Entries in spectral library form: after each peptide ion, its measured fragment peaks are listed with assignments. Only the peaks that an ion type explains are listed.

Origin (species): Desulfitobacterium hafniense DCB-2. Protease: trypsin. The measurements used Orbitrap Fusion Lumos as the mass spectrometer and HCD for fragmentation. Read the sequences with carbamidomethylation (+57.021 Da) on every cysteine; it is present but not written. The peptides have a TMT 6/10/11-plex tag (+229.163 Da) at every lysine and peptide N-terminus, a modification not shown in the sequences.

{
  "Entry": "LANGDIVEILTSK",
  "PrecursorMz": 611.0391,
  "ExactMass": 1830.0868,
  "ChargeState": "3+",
  "ms2": [[102.055, 31, "imm E"], [187.145, 13, "internal-LT-CO"], [197.129, 21, "internal-LT-H2O"], [199.181, 23, "internal-IL-CO"], [201.124, 24, "internal-DI-CO"], [215.140, 65, "internal-LT"], [227.176, 15, "internal-IL"], [229.119, 84, "internal-DI"], [230.171, 150, "tag ion"], [243.135, 18, "internal-EI"], [315.261, 19, "a1"], [330.219, 14, "y4-H2O²⁺"], [342.204, 14, "internal-IVE"], [343.256, 59, "b1"], [376.277, 204, "y1"], [414.293, 63, "b2"], [445.299, 12, "y2-H2O"], [463.310, 370, "y2"], [528.337, 54, "b3"], [546.348, 22, "y3-H2O"], [564.358, 593, "y3"], [585.359, 38, "b4"], [659.432, 50, "y4-H2O"], [677.442, 278, "y4"], [683.359, 22, "b5-NH3"], [700.386, 1000, "b5"], [772.517, 21, "y5-H2O"], [785.475, 44, "a6"], [790.527, 65, "y5"], [813.470, 720, "b6"], [884.545, 17, "a7"], [901.559, 20, "y6-H2O"], [912.539, 198, "b7"], [919.570, 59, "y6"], [1013.587, 41, "a8"], [1024.558, 13, "b8-NH3"], [1041.582, 456, "b8"], [1154.666, 36, "b9"]]
}
ID confidence: secure